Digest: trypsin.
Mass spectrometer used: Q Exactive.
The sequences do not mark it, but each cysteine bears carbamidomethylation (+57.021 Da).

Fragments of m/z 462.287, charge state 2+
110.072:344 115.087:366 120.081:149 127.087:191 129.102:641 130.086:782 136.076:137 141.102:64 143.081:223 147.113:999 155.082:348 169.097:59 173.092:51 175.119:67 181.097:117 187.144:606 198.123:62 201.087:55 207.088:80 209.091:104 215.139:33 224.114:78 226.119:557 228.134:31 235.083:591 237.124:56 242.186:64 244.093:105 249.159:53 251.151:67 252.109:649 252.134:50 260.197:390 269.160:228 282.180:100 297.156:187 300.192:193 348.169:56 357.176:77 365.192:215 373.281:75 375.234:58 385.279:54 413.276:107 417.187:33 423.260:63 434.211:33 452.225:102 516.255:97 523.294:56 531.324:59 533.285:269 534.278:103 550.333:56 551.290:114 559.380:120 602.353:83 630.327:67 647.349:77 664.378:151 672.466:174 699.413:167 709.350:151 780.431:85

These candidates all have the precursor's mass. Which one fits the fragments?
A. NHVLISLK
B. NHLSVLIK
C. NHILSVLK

Answer: B

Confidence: near certain
Labelled peaks: 147.113: y1 | 260.197: y2 | 373.281: y3 | 559.380: y5 | 672.466: y6 | 252.109: b2 | 365.192: b3 | 452.225: b4 | 551.290: b5 | 664.378: b6 | 129.102: y1-H2O | 130.086: y1-NH3 | 242.186: y2-H2O | 235.083: b2-NH3 | 348.169: b3-NH3 | 434.211: b4-H2O | 533.285: b5-H2O | 647.349: b6-NH3 | 224.114: a2 | 251.151: int(HL) | 282.180: int(LSV-H2O) | 300.192: int(LSV) | 413.276: int(LSVL) | 110.072: H immonium